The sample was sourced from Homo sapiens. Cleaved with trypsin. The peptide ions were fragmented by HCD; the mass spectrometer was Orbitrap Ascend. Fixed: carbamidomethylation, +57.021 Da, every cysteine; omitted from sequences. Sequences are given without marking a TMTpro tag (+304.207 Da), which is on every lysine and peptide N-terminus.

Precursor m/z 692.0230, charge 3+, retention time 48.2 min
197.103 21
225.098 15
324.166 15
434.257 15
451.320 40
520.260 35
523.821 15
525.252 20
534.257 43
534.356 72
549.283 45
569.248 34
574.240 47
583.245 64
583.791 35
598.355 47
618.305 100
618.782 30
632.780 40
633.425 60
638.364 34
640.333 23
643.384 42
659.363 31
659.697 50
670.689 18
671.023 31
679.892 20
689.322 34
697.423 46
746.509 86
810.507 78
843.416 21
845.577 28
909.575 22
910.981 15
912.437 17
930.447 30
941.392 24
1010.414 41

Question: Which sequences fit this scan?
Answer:
1. EDS[+79.9663]PQSHVLVM[+15.9949]K | 0.99

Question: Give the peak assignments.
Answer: [(451.320, "y1"), (598.355, "y2"), (697.423, "y3"), (810.507, "y4"), (909.575, "y5"), (523.821, "y6++"), (679.892, "y9++"), (434.257, "b1"), (549.283, "b2"), (941.392, "b5"), (583.245, "b7++"), (632.780, "b8++"), (689.322, "b9++"), (534.356, "y2-CH4SO"), (633.425, "y3-CH4SO"), (746.509, "y4-CH4SO"), (845.577, "y5-CH4SO"), (618.305, "b3-H3PO4"), (843.416, "b5-H3PO4"), (930.447, "b6-H3PO4"), (1010.414, "b6-H2O"), (534.257, "b7-H3PO4++"), (574.240, "b7-H2O++"), (583.791, "b8-H3PO4++"), (640.333, "b9-H3PO4++"), (659.363, "precursor-H3PO4+++"), (670.689, "precursor-CH4SO+++"), (197.103, "internal SH-CO"), (225.098, "internal SH"), (324.166, "internal SHV"), (659.697, "precursor-H3PO4+++ iso1"), (671.023, "precursor-CH4SO+++ iso1")]

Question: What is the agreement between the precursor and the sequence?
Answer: Calc. m/z 692.0227, error +0.4 ppm.

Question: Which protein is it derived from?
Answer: Sodium/potassium-transporting ATPase subunit alpha-2 (ATP1A2, P50993), residues 494 to 505.

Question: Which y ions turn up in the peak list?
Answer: y1, y2, y3, y4, y5, y6 and y9.

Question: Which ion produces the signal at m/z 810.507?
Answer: m/z 810.507 is due to y4, that is, the last 4 residues (LVMK), charge 1+.